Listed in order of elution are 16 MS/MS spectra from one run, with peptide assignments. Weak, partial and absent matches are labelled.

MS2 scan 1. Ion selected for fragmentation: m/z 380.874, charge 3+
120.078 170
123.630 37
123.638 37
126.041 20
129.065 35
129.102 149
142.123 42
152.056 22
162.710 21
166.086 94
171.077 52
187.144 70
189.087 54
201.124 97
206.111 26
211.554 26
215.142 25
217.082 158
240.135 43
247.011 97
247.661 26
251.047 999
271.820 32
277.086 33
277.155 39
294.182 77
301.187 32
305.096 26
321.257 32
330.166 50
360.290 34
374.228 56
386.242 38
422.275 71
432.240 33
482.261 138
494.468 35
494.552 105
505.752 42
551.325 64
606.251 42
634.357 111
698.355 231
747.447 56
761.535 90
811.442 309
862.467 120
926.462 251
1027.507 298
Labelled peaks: y1 = 166.086 | y2 = 294.182 | y3 = 422.275 | y4 = 551.325 | y5 = 698.355 | y6 = 811.442 | y7 = 926.462 | y8 = 1027.507 | b2 = 215.142 | b3 = 330.166 | y2-NH3 = 277.155 | y5-CH4SO = 634.357 | y7-CH4SO = 862.467 | y8-NH3^2+ = 505.752 | a2 = 187.144 | internal EKK = 386.242 | Imm-F = 120.078
Candidate: ITDLM(ox)EKKF
Assignment confidence: confident
Calculated monoisotopic mass: 1139.5896 Da
Bonds covered: 8 of 8
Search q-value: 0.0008
Order taken from the database: none

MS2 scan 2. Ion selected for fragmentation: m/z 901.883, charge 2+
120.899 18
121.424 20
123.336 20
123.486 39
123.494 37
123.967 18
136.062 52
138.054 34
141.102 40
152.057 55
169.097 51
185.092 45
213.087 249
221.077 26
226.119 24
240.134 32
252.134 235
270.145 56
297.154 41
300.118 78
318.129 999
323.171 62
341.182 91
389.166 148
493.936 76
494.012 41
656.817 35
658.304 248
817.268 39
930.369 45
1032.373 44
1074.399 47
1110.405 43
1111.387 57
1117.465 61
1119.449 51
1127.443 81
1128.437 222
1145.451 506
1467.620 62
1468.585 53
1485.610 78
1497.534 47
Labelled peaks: y2 = 221.077 | y3 = 318.129 | y4 = 389.166 | y7 = 658.304 | b8 = 930.369 | b10 = 1074.399 | b11 = 1145.451 | b15 = 1485.610 | y3-H2O = 300.118 | b11-H2O = 1127.443 | b11-NH3 = 1128.437 | b15-H2O = 1467.620 | b15-NH3 = 1468.585 | internal AP-CO = 141.102 | internal AP = 169.097 | internal PD-CO = 185.092 | internal PD = 213.087 | internal GAP = 226.119 | internal APA = 240.134 | internal PAT-H2O = 252.134 | internal PAT = 270.145 | internal GAPA = 297.154 | internal APAT = 341.182
Candidate: LPDDM(ox)NNNSGAPATAPDS
Assignment confidence: fairly confident
Calculated monoisotopic mass: 1801.7425 Da
Bonds covered: 6 of 17
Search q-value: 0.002
Order taken from the database: L1-N8, S9-G10, P12-T14, D17-S18

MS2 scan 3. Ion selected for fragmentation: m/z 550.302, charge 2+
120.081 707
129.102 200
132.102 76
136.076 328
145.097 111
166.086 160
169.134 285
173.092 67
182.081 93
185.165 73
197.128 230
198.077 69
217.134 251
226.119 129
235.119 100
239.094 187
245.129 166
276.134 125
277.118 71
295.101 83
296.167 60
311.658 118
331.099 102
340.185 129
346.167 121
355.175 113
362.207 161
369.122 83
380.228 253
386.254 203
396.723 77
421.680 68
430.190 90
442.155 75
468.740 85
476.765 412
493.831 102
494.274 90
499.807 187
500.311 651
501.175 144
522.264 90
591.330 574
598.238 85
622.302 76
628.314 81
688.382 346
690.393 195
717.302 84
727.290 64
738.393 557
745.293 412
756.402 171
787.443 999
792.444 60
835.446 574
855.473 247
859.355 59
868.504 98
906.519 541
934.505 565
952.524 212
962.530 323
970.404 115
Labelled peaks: y1 = 166.086 | y3 = 362.207 | y5 = 628.314 | y6 = 756.402 | y7 = 855.473 | y8 = 952.524 | y8^2+ = 476.765 | b2 = 245.129 | b6 = 738.393 | b7 = 835.446 | b8 = 934.505 | a2 = 217.134 | a8 = 906.519 | internal VKHE = 494.274 | internal PVKHEP = 688.382 | Imm-F = 120.081
Candidate: FPVKHEPVF
Assignment confidence: confident
Calculated monoisotopic mass: 1098.5862 Da
Bonds covered: 7 of 8
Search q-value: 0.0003
Order taken from the database: H5-E6

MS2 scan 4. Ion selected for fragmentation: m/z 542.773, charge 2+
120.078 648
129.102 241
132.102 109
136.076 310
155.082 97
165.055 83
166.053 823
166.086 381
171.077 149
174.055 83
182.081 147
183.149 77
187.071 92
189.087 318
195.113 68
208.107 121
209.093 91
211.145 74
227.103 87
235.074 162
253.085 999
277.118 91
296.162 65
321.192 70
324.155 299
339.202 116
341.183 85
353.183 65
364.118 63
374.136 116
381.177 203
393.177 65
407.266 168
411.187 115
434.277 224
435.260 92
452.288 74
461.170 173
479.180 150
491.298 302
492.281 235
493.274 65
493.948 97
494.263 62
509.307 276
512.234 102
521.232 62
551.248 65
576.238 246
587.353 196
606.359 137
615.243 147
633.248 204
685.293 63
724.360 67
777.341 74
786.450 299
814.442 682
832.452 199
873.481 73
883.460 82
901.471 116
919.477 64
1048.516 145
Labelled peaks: y1 = 166.053 | y2 = 253.085 | y4 = 479.180 | y5 = 576.238 | y6 = 633.248 | b3 = 339.202 | b4 = 452.288 | b5 = 509.307 | b6 = 606.359 | b8 = 832.452 | b9 = 919.477 | y2-CH4SO = 189.087 | y2-H2O = 235.074 | y3-H2O = 364.118 | y4-H2O = 461.170 | y5-CH4SO = 512.234 | y6-H2O = 615.243 | b2-H2O = 208.107 | b2-NH3 = 209.093 | b3-H2O = 321.192 | b4-H2O = 434.277 | b4-NH3 = 435.260 | b5-H2O = 491.298 | b5-NH3 = 492.281 | b8-H2O = 814.442 | b9-H2O = 901.471 | internal GP = 155.082 | internal PL-CO = 183.149 | internal PP = 195.113 | internal PL = 211.145 | internal PE = 227.103 | internal PPE = 324.155 | internal GPPE = 381.177 | internal PPES = 411.187
Candidate: QPLLGPPESM(ox)
Assignment confidence: confident
Calculated monoisotopic mass: 1083.5270 Da
Bonds covered: 6 of 9
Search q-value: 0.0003
Order taken from the database: Q1-L3, P7-E8

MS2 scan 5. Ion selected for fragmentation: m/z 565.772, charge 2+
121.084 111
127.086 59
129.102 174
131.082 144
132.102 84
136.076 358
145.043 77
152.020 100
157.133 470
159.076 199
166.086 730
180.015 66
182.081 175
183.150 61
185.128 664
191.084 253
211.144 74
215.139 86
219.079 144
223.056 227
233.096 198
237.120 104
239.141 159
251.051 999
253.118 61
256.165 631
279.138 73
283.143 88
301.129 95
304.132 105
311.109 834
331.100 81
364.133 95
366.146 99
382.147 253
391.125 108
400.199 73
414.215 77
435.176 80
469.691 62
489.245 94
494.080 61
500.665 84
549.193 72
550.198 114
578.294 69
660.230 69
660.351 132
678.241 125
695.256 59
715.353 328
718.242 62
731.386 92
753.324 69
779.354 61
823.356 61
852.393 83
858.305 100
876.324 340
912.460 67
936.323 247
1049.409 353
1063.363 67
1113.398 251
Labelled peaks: y1 = 182.081 | y2 = 253.118 | y4 = 489.245 | y7 = 912.460 | b2 = 219.079 | b3 = 366.146 | b6 = 779.354 | b5-CH4SO = 578.294 | b6-CH4SO = 715.353 | a2 = 191.084 | Imm-Y = 136.076
Candidate: M(ox)AFLYHVAY
Assignment confidence: fairly confident
Calculated monoisotopic mass: 1129.5267 Da
Bonds covered: 6 of 8
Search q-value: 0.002
Order taken from the database: M1-A2, L4-Y5

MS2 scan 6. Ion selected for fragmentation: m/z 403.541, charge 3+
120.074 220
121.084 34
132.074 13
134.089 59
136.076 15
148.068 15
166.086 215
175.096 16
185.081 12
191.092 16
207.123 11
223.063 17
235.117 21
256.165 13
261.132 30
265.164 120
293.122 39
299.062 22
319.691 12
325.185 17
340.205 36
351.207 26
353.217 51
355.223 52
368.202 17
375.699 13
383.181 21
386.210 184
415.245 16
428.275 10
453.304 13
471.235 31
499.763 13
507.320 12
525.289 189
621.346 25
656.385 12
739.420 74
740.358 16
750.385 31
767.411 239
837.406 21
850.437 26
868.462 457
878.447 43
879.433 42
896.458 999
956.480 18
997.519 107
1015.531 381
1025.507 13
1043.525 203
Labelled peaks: y1 = 166.086 | b4 = 525.289 | b5^2+ = 319.691 | b6 = 767.411 | b7 = 896.458 | b8 = 1043.525 | b5-NH3 = 621.346 | b6-NH3 = 750.385 | b6-NH3^2+ = 375.699 | b7-H2O = 878.447 | b7-NH3 = 879.433 | b8-H2O = 1025.507 | a6 = 739.420 | a7 = 868.462 | a8 = 1015.531 | internal PRDLEE = 740.358
Candidate: RPRDLEEFF
Assignment confidence: confident
Calculated monoisotopic mass: 1207.5986 Da
Bonds covered: 5 of 8
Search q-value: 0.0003
Order taken from the database: R1-D4

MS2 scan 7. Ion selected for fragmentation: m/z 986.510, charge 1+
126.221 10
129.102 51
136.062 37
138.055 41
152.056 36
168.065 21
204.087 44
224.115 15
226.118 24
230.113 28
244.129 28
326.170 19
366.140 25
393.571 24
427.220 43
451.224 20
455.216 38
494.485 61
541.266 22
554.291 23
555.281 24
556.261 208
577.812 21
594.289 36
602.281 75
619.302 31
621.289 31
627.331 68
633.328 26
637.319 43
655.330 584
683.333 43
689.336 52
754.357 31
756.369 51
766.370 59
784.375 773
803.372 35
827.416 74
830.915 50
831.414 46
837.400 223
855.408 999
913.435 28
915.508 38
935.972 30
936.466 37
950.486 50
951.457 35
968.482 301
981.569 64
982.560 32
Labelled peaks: y6 = 689.336 | b4 = 427.220 | b5 = 556.261 | b6 = 655.330 | b7 = 784.375 | b8 = 855.408 | b6-H2O = 637.319 | b7-H2O = 766.370 | b8-H2O = 837.400 | a6 = 627.331 | a8 = 827.416 | internal PVE = 326.170 | internal PVEE = 455.216
Candidate: TPVEEVEAL
Assignment confidence: confident
Calculated monoisotopic mass: 985.4968 Da
Bonds covered: 6 of 8
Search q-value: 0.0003
Order taken from the database: T1-V3

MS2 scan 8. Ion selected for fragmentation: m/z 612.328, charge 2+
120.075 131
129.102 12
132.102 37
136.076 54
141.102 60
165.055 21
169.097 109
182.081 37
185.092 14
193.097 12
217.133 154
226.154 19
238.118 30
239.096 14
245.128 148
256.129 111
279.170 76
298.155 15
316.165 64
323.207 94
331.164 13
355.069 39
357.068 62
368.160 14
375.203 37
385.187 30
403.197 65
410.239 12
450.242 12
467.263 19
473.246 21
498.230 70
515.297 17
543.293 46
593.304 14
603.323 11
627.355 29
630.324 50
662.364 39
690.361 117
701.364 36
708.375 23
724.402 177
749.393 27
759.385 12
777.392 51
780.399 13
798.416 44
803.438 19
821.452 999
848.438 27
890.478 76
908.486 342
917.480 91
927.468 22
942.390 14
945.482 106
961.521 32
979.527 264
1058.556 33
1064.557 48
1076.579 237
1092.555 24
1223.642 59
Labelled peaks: y1 = 132.102 | y2 = 279.170 | y5 = 627.355 | y6 = 724.402 | y7 = 821.452 | y8 = 908.486 | y9 = 979.527 | y10 = 1076.579 | b2 = 245.128 | b3 = 316.165 | b4 = 403.197 | b9 = 945.482 | b9^2+ = 473.246 | b10 = 1092.555 | y8-H2O = 890.478 | y9-H2O = 961.521 | b3-H2O = 298.155 | b4-H2O = 385.187 | b7-NH3 = 708.375 | b9-H2O = 927.468 | a2 = 217.133 | a4 = 375.203 | a10 = 1064.557 | precursor-H2O^2+ = 603.323 | precursor = 1223.642 | internal PA-CO = 141.102 | internal PA = 169.097 | internal SP = 185.092 | internal PK = 226.154 | internal PAS-H2O = 238.118 | internal PAS = 256.129 | internal PPK = 323.207 | internal GYF = 368.160 | internal SPPK = 410.239 | internal PPKGY = 543.293 | internal PKGYF = 593.304 | internal PPKGYF = 690.361 | Imm-Y = 136.076
Candidate: FPASPPKGYFL
Assignment confidence: confident
Calculated monoisotopic mass: 1222.6386 Da
Bonds covered: 8 of 10
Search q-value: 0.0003
Order taken from the database: K7-Y9

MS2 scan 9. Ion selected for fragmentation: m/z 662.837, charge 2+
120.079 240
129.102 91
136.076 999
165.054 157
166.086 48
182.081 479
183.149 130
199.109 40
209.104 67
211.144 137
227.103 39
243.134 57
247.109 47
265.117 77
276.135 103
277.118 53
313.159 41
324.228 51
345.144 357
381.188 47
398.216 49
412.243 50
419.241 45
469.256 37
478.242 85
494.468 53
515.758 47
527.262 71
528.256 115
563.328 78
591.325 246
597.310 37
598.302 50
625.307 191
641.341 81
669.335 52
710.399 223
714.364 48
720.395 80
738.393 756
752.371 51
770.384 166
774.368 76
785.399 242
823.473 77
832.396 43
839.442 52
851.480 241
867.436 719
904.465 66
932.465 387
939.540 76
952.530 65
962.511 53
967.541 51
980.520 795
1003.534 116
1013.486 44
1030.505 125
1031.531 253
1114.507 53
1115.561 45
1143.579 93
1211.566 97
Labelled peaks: y1 = 182.081 | y2 = 345.144 | y10 = 1211.566 | b2 = 211.144 | b6 = 591.325 | b7 = 738.393 | b8 = 851.480 | b9 = 980.520 | b10 = 1143.579 | b9-H2O = 962.511 | a2 = 183.149 | a6 = 563.328 | a7 = 710.399 | a9 = 952.530 | internal PT = 199.109 | internal AH = 209.104 | internal IE = 243.134 | internal TAAH = 381.188 | internal HFI = 398.216 | internal AHFI = 469.256 | internal PTAAH = 478.242 | internal HFIE = 527.262 | internal PTAAHF = 625.307 | Imm-F = 120.079 | Imm-Y = 136.076
Candidate: LPTAAHFIEYY
Assignment confidence: confident
Calculated monoisotopic mass: 1323.6499 Da
Bonds covered: 7 of 10
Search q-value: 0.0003
Order taken from the database: T3-H6
Another precursor seems to contribute: RPVM(ox)DVAFVQF (2+), giving y1 = 166.086 | b6 = 714.364 | b7 = 785.399 | b8 = 932.465 | b9 = 1031.531

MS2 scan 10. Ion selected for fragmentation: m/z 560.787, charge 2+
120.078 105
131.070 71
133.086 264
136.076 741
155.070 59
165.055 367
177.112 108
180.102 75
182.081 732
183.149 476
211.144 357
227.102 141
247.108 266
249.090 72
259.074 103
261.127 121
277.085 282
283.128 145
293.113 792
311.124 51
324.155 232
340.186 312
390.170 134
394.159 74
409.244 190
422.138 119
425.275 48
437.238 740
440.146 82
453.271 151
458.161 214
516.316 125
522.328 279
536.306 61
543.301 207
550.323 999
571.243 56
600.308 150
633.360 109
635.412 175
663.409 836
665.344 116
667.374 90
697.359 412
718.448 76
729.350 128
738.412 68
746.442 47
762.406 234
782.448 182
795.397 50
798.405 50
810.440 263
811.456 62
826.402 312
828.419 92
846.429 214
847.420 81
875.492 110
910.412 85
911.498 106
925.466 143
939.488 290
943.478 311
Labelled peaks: y1 = 182.081 | y2 = 311.124 | y3 = 458.161 | y4 = 571.243 | y7 = 910.412 | b2 = 211.144 | b4 = 437.238 | b5 = 550.323 | b6 = 663.409 | b7 = 810.440 | b8 = 939.488 | y2-H2O = 293.113 | y3-CH4SO = 394.159 | y3-H2O = 440.146 | y7-CH4SO = 846.429 | y8-CH4SO = 943.478 | b7-CH4SO = 746.442 | b8-CH4SO = 875.492 | a2 = 183.149 | a4 = 409.244 | a5 = 522.328 | a6 = 635.412 | a7 = 782.448 | internal PE = 227.102 | internal M(ox)E-CO = 249.090 | internal M(ox)E-H2O = 259.074 | internal IM(ox) = 261.127 | internal M(ox)E = 277.085 | internal PPE = 324.155 | internal PEI = 340.186 | internal IM(ox)E = 390.170 | internal PEII = 453.271 | internal PEIIM(ox) = 600.308 | internal PPEIIM(ox) = 697.359 | internal PEIIM(ox)E = 729.350 | Imm-Y = 136.076
Candidate: LPPEIIM(ox)EY
Assignment confidence: confident
Calculated monoisotopic mass: 1119.5522 Da
Bonds covered: 6 of 8
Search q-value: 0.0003
Order taken from the database: L1-P2, P3-E4

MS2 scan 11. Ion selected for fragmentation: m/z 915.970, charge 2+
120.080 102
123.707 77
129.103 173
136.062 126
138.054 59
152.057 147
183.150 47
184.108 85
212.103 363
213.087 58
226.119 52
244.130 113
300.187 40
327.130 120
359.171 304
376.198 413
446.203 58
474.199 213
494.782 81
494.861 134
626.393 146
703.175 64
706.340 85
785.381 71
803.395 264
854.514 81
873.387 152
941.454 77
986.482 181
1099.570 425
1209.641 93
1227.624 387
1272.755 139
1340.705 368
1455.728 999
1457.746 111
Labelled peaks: y3 = 376.198 | b2 = 244.130 | b8 = 873.387 | b9 = 986.482 | b10 = 1099.570 | b11 = 1227.624 | b12 = 1340.705 | b13 = 1455.728 | y3-NH3 = 359.171 | y4-NH3 = 474.199 | b2-H2O = 226.119 | internal PN-CO = 184.108 | internal PN = 212.103 | internal DP = 213.087 | internal DPN = 327.130 | Imm-F = 120.080
Candidate: KDDVAQTDLLQIDPNF-(amid)
Assignment confidence: fairly confident
Calculated monoisotopic mass: 1829.9159 Da
Bonds covered: 7 of 15
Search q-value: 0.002
Order taken from the database: K1-D2, D3-D8, P14-F16

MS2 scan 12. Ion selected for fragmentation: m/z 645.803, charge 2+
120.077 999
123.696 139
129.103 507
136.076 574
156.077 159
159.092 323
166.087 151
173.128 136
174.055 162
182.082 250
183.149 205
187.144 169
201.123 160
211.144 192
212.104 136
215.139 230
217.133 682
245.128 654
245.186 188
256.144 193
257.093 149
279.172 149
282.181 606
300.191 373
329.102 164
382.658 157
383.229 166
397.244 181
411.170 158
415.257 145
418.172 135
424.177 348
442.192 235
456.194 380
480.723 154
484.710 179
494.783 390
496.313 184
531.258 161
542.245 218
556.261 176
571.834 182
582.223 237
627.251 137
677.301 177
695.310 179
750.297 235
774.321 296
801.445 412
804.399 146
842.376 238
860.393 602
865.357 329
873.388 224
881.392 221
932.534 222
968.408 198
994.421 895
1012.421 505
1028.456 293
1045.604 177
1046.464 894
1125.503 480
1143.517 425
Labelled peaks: y1 = 166.087 | y2 = 279.172 | y8 = 860.393 | y9 = 1046.464 | y10 = 1143.517 | b2 = 245.128 | b7 = 774.321 | b8^2+ = 456.194 | b9 = 1012.421 | b10 = 1125.503 | y8-H2O = 842.376 | y9-H2O = 1028.456 | b9-H2O = 994.421 | a2 = 217.133 | internal PWGDGN = 627.251 | Imm-W = 159.092
Candidate: FPWGDGNHTLF
Assignment confidence: confident
Calculated monoisotopic mass: 1289.5829 Da
Bonds covered: 7 of 10
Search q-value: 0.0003
Order taken from the database: G4-N7

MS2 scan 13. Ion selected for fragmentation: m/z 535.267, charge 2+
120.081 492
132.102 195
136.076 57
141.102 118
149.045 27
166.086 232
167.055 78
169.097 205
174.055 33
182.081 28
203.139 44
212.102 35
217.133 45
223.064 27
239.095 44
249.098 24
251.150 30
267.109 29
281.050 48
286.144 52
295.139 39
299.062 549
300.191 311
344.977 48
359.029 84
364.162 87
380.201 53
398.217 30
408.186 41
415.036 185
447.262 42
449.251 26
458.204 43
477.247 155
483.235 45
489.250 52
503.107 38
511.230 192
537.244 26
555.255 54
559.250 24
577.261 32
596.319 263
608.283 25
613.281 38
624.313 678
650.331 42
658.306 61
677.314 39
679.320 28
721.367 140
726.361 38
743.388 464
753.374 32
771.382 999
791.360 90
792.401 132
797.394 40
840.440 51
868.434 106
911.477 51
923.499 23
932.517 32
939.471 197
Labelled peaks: y1 = 166.086 | b2 = 212.102 | b5 = 577.261 | b7 = 791.360 | b3-H2O = 295.139 | b4-H2O = 458.204 | b5-H2O = 559.250 | Imm-F = 120.081 | Imm-Y = 136.076
Candidate: NPTYTVDIF
Assignment confidence: fairly confident
Calculated monoisotopic mass: 1068.5128 Da
Bonds covered: 4 of 8
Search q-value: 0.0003
Order taken from the database: N1-P2, T3-T5, V6-D7
Another precursor seems to contribute: FPEHIFPAL (2+), giving y1 = 132.102 | y2 = 203.139 | y3 = 300.191 | y4 = 447.262 | b4 = 511.230 | b5 = 624.313 | b6 = 771.382 | b7 = 868.434 | y8 = 923.499 | b8 = 939.471

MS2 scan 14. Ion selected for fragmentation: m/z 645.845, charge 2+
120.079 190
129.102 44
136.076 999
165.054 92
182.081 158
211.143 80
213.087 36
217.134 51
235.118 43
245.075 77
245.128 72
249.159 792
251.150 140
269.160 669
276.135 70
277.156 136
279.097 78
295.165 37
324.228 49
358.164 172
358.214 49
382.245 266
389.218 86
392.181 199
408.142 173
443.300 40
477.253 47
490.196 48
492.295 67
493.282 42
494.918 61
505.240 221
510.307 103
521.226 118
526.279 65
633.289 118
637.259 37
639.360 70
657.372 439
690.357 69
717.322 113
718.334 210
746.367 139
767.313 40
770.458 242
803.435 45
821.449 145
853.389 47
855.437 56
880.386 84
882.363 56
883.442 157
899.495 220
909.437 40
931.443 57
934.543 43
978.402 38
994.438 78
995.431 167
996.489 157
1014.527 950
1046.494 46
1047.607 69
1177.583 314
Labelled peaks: y2 = 269.160 | y3 = 382.245 | y4 = 510.307 | y5 = 657.372 | y6 = 770.458 | y7 = 899.495 | y8 = 1014.527 | y9 = 1177.583 | b2 = 277.156 | b3 = 392.181 | b4 = 521.226 | b7 = 909.437 | y2-H2O = 251.150 | y4-H2O = 492.295 | y4-NH3 = 493.282 | a2 = 249.159 | internal DE = 245.075 | internal FQ = 276.135 | internal YD = 279.097 | internal DEL = 358.164 | internal LFQ = 389.218 | internal YDE = 408.142 | internal FQIH = 526.279 | Imm-F = 120.079 | Imm-Y = 136.076
Candidate: IYDELFQIHL
Assignment confidence: confident
Calculated monoisotopic mass: 1289.6656 Da
Bonds covered: 8 of 9
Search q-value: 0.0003
Order taken from the database: H9-L10

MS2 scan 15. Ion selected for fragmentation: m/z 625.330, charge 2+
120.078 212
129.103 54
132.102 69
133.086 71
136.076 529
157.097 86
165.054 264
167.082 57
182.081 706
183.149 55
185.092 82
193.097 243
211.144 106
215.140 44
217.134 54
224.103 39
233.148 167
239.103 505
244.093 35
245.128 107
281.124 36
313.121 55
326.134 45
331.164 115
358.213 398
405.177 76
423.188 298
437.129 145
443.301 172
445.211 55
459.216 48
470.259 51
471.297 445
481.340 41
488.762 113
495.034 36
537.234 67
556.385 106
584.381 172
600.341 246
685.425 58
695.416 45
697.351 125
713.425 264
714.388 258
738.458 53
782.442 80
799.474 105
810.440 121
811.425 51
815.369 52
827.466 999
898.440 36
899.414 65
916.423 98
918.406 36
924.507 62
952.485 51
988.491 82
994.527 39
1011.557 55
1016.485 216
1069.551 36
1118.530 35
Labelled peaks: y1 = 182.081 | y2 = 239.103 | y3 = 326.134 | y4 = 423.188 | y5 = 537.234 | b2 = 211.144 | b3 = 358.213 | b4 = 471.297 | b5 = 584.381 | b6 = 713.425 | b7 = 827.466 | b9 = 1011.557 | y4-H2O = 405.177 | b6-H2O = 695.416 | b7-NH3 = 810.440 | b9-NH3 = 994.527 | a2 = 183.149 | a4 = 443.301 | a5 = 556.385 | a6 = 685.425 | a7 = 799.474 | internal PS-CO = 157.097 | internal PS-H2O = 167.082 | internal PS = 185.092 | internal PF-CO = 217.134 | internal EN = 244.093 | internal PF = 245.128 | internal LLEN = 470.259 | internal PFLLE = 600.341 | Imm-Y = 136.076
Candidate: LPFLLENPSGY
Assignment confidence: confident
Calculated monoisotopic mass: 1248.6390 Da
Bonds covered: 9 of 10
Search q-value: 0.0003
Order taken from the database: L1-P2

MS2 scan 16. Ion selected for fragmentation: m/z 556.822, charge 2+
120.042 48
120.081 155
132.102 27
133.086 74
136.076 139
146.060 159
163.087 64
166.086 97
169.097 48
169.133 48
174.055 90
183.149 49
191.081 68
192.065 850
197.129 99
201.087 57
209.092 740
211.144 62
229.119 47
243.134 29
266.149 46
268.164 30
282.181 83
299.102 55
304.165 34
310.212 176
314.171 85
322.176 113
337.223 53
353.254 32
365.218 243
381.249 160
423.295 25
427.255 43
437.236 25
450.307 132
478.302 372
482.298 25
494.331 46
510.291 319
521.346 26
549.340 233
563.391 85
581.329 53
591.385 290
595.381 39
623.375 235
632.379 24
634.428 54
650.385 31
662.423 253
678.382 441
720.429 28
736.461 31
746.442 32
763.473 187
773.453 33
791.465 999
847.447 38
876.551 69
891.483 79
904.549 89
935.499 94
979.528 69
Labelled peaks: y6 = 720.429 | y7 = 791.465 | y8 = 904.549 | b2 = 209.092 | b3 = 322.176 | b2-H2O = 191.081 | b2-NH3 = 192.065 | b3-H2O = 304.165 | internal PLA = 282.181 | internal PLALV = 494.331 | Imm-Y = 136.076
Candidate: (pyro)-QPLALVVQVY
Assignment confidence: doubtful
Other contenders: PLGILTDRDL [doubtful]

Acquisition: Organism: Homo sapiens. Conditions of this sample: strain: C1R.B*35:01; material: B-lymphoblastoid cells; genotype: transfected with HLA-B*35:01; treatment: uninfected; extract: HLA class I peptides immunopurified with W6/32 antibody; fraction: pool 8. Keep in mind that nobody digested this sample with a protease before measuring it. Data acquired on Q Exactive.